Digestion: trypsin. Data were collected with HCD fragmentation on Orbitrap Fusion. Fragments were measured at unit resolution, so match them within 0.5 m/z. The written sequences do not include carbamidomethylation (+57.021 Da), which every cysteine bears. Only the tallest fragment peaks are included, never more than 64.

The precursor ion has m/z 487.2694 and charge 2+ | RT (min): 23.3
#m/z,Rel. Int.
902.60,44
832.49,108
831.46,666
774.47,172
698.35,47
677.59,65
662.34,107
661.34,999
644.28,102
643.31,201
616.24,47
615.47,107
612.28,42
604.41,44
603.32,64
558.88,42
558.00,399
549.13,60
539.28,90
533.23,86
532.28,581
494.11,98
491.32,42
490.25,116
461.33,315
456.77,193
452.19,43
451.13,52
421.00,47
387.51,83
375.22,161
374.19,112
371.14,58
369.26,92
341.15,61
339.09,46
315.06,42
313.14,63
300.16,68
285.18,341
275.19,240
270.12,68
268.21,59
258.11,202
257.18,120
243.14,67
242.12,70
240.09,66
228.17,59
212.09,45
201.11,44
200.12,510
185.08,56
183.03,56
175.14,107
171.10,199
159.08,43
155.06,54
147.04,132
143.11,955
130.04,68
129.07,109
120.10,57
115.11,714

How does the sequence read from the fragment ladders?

Since the precursor at m/z 487.2694 has charge 2+, its neutral mass is 972.524 Da.

y ladder as read from the C-terminus, with water plus a proton (19.018) as the base:
y1 147.04: +128.02 = K/Q
y2 275.19: +128.15 = K/Q
y3 374.19: +99.00 = V
y4 461.33: +87.14 = S
y5 532.28: +70.95 = A
y6 661.34: +129.06 = E
y7 774.47: +113.13 = L/I
y8 831.46: +56.99 = G
y9 902.60: +71.14 = A
Last y ion to MH+: 70.93 = A

b ladder, starting at 1.007 for a proton, read from the N-terminus:
b2 143.11: +142.10 = maybe A + A
b3 200.12: +57.01 = G
b4 313.14: +113.02 = L/I

We match the spectrum to AAGLEASVQK, calculated mass 972.524 Da. Telling L from I or K from Q takes more than these masses.

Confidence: very high, 99%
Assignments: 147.04 y1, 275.19 y2, 374.19 y3, 461.33 y4, 532.28 y5, 661.34 y6, 774.47 y7, 831.46 y8, 902.60 y9, 143.11 b2, 200.12 b3, 313.14 b4, 129.07 y1-18, 257.18 y2-18, 258.11 y2-17, 643.31 y6-18, 115.11 a2, 285.18 a4, 533.23 y5+i, 644.28 y6-18+i, 662.34 y6+i, 832.49 y8+i